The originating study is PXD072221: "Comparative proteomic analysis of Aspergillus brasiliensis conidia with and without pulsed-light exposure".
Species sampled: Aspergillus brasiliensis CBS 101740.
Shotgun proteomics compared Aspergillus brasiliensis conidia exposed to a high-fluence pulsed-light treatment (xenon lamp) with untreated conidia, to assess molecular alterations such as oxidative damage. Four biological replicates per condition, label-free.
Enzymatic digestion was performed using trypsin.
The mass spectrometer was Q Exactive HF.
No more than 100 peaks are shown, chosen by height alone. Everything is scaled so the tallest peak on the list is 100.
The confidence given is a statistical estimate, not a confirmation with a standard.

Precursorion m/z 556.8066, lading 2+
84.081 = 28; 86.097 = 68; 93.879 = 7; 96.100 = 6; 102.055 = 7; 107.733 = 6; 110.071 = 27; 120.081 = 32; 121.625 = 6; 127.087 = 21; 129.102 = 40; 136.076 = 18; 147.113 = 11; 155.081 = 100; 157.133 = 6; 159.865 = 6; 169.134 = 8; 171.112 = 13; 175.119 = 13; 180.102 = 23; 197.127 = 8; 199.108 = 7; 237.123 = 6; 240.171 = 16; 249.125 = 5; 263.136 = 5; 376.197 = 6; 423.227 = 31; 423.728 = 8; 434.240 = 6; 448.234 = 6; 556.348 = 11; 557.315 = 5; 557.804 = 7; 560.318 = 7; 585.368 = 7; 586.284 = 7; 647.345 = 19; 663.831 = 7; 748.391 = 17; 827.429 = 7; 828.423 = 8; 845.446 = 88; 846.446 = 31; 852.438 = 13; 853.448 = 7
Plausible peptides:
- GPIPTSALSNR	99%
Chemical formula: C47H81N15O16
Calculated mass: 1111.5986 Da
Protein: Proteasome subunit alpha type (ASPBRDRAFT_56558, A0A1L9UGN8)
Measured neutral mass: 1111.599 Da
Residues the ladder does not order: G1-P2, A7-L8, S9-N10
Marked peaks:
mz,ion
86.097,imm L/I
127.087,a2
155.081,b2
171.112,internal-PT-28
175.119,y1
199.108,internal-PT
240.171,a3
376.197,y3
423.227,y8^2
423.728,y8^2 13C
560.318,y5
647.345,y6
748.391,y7
827.429,y8-18
828.423,y8-17
845.446,y8
846.446,y8 13C